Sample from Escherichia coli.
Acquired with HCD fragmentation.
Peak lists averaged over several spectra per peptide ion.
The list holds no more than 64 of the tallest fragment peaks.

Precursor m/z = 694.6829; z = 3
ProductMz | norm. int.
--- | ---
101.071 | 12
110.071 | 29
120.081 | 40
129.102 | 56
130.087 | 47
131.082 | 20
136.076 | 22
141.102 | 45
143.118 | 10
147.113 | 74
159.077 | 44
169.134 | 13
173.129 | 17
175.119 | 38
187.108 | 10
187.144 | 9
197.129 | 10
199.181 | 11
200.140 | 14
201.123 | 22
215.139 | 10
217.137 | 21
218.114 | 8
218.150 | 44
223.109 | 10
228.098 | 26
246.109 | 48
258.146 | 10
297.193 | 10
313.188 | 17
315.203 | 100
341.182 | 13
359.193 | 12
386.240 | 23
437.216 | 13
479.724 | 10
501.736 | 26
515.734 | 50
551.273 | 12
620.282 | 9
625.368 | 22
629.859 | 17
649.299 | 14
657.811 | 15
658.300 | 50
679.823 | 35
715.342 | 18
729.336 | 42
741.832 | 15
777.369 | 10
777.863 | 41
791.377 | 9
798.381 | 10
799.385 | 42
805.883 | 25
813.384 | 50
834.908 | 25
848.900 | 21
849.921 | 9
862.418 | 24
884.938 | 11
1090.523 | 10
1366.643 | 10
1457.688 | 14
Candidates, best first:
1) TGSLIMIFEVEGAAPAAAPAK, carrying a potassium ion in place of a proton (+37.956 Da) at an undetermined site: 99%
Assignments:
y1 147.113
y2 218.150
y3 315.203
y4 386.240
y7 625.368
y7++ 313.188
y12 1090.523
y14 1366.643
y16++ 805.883
b2 159.077
b3 246.109
b4 359.193
b14 1457.688
y1-H2O 129.102
y1-NH3 130.087
y2-H2O 200.140
y2-NH3 201.123
y3-H2O 297.193
b3-H2O 228.098
b4-H2O 341.182
a2 131.082
a3 218.114
internal-GSL 258.146
imm. F 120.081